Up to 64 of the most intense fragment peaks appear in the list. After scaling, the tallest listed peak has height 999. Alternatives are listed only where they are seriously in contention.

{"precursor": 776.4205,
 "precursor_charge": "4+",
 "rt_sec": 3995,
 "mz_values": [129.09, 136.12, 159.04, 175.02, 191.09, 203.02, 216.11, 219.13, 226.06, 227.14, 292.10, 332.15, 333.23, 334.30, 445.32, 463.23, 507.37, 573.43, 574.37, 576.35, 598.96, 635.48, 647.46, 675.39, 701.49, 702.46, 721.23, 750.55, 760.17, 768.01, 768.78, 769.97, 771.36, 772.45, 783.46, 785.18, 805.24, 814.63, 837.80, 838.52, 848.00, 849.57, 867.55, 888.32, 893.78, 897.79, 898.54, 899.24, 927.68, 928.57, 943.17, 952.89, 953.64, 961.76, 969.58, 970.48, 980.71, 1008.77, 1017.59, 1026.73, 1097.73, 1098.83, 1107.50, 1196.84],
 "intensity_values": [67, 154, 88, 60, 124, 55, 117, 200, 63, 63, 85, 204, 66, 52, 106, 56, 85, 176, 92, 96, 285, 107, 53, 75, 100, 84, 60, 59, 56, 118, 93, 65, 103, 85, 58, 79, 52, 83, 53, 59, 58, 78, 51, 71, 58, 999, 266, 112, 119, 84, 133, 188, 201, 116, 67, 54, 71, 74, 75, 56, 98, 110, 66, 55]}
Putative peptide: AFLLMVSQYQQPQENEVAVLLKPISEK
Posterior probability: 99%
Other contenders: none
Elemental formula: C141H228N34O42S
Calculated monoisotopic mass: 3101.6471 Da
Precursor error: +1.9 ppm
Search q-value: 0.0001
Protein: Adenylyl cyclase-associated protein 2 (Cap2, Q9CYT6)
Protein positions: 87-113
Taxon: Mus musculus
Observed mass: 3101.653 Da
Peak annotations: 129.09 = y1-H2O, 136.12 = Imm-Y, 191.09 = a2, 219.13 = b2, 332.15 = b3, 445.32 = b4, 573.43 = y5, 576.35 = b5, 598.96 = y11²⁺ or y16³⁺, 647.46 = a6, 675.39 = b6, 701.49 = y6, 768.01 = b13²⁺, 785.18 = y14²⁺, 814.63 = y7, 897.79 = y16²⁺, 927.68 = y8, 928.57 = y8+i, 961.76 = y17²⁺, 1008.77 = y9-H2O, 1026.73 = y9, 1097.73 = y10, 1196.84 = y11

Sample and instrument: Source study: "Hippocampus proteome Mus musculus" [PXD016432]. Source species: Mus musculus. Proteins were digested with trypsin. Fragmentation was carried out by HCD, with Orbitrap Fusion ETD as the instrument. Fragment m/z values are accurate only to about 0.5.